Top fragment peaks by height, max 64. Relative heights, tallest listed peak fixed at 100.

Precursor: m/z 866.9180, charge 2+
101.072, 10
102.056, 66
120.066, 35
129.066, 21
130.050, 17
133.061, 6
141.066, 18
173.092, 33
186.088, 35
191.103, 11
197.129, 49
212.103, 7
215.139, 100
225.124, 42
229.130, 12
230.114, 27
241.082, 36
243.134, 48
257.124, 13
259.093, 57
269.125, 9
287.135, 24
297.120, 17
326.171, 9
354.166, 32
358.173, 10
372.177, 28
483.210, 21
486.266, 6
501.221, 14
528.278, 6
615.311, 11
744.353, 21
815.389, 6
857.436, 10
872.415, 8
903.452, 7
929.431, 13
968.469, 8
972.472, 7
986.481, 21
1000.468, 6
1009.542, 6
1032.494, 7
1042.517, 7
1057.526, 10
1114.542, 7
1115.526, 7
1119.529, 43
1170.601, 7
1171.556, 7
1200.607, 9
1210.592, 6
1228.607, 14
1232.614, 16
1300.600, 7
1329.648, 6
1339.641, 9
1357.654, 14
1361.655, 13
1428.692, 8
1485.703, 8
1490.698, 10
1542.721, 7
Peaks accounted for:
102.06,E immonium
215.14,a2
225.12,b2-H2O
243.13,b2
354.17,b3-H2O
358.17,y3-H2O
372.18,b3
483.21,b4-H2O
501.22,b4
1119.53,y9
1232.61,y10
1339.64,b11-H2O
1357.65,b11
1361.66,y11
1490.70,y12
Call: LEEEINRRMADDNK 65%; else ELEEINRRMADDNK 20%
These differ by one swap of neighbours.

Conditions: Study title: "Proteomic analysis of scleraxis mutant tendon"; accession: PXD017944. Sample origin: Mus musculus. Sample details: material: plantaris tendon; genotype: scleraxis mutant; treatment: mechanical overload; time: 7 days overload; extract: 4 M guanidine-HCl soluble fraction. The protease used was trypsin. Instrument of acquisition: Q Exactive.